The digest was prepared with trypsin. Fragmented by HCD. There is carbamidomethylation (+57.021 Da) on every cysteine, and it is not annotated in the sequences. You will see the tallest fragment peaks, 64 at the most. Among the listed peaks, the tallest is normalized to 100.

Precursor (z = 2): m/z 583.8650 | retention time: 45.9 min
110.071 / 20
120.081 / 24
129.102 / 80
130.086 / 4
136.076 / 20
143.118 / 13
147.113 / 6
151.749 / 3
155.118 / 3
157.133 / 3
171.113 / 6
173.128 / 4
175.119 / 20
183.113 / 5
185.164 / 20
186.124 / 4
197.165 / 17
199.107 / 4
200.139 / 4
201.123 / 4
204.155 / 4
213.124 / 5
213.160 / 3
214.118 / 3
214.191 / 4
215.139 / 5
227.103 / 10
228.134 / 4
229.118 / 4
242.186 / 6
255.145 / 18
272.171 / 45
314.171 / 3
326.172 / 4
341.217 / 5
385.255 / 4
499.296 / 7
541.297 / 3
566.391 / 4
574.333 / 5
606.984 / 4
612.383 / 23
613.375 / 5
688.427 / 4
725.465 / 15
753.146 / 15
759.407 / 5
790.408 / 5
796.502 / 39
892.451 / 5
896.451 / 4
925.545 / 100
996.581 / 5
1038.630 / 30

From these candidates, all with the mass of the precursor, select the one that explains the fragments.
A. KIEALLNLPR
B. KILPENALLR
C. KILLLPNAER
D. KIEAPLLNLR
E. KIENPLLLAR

Answer: A, KIEALLNLPR. Counting the matched b and y ions gives 10 for A, 4 for B, 4 for C, 6 for D and 5 for E.

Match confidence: 0.99
What each peak is: y8 = 925.545, y2 = 272.171, y7 = 796.502, y9 = 1038.630, y5 = 612.383, y1 = 175.119, y2-17 = 255.145, y6 = 725.465, y4 = 499.296, b2 = 242.186, int(LLN) = 341.217, int(LN-28) = 200.139, y3 = 385.255, int(LN) = 228.134, a2 = 214.191, int(IEA) = 314.171